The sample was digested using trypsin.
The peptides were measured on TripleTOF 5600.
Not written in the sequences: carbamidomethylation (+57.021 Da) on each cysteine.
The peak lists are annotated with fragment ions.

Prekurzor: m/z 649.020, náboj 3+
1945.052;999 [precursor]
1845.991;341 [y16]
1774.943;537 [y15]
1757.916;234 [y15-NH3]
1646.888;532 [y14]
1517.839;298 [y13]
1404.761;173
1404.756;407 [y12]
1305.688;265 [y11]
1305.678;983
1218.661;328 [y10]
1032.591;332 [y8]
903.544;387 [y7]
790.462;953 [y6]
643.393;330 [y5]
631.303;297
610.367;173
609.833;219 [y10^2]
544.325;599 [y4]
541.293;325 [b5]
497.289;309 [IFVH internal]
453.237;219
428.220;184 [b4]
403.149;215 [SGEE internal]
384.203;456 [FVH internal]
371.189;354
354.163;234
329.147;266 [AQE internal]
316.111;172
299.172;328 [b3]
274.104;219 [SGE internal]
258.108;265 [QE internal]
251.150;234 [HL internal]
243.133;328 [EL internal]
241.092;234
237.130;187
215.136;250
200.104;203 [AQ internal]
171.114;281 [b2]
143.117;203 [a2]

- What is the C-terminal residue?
  Lysine (K)

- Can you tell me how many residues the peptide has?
  Its length is 17 residues.

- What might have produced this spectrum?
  {"VAQELVSGEEIFVHLFK": "99%"}

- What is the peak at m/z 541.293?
  The m/z 541.293 peak is b5, meaning the first 5 residues (VAQEL), charge 1+.